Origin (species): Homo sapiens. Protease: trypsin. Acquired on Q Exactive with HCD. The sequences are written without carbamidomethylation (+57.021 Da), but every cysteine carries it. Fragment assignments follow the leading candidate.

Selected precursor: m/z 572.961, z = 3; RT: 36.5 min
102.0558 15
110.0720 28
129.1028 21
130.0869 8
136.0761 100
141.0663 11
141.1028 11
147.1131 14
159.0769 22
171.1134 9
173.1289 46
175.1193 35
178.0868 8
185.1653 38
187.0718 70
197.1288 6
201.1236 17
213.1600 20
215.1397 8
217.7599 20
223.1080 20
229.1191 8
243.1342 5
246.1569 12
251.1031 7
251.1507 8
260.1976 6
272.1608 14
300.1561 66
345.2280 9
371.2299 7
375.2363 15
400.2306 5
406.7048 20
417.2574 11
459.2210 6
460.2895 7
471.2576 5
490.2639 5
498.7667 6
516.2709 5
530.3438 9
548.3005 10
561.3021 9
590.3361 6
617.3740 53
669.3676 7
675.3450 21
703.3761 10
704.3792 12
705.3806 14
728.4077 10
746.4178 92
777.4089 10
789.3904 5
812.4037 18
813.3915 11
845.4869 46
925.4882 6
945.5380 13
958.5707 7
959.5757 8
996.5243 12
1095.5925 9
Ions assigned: 175.1193 [y(1) +R], 375.2363 [y(3) +LS], 490.2639 [y(4) +D], 561.3021 [y(5) +A], 675.3450 [y(6) +N], 812.4037 [y(7) +H], 406.7048 [y(7)^2], 925.4882 [y(8) +I], 996.5243 [y(9) +A], 498.7667 [y(9)^2], 1095.5925 [y(10) +V], 548.3005 [y(10)^2], 669.3676 [y(11)^2 +K(gg)], 777.4089 [y(13)^2 +SE], 251.1031 [b(2) +YS], 223.1080 [a(2)], 300.1561 [internal ADL], 459.2210 [internal SEK(gg)], 471.2576 [internal EK(gg)V], 102.0558 [imm E], 110.0720 [imm H], 136.0761 [imm Y]
Candidate peptides:
1. YSEK(gg)VAIHNADLSR (confident, 99%)
PTMs: a diglycine remnant of ubiquitin on K4 | Formula: C73H117N23O25 | Monoisotopic mass: 1715.8591 Da | Bond coverage: 12 of 13 | Taxon: Homo sapiens | Observed mass: 1715.861 Da | Residues the ladder does not order: L12-S13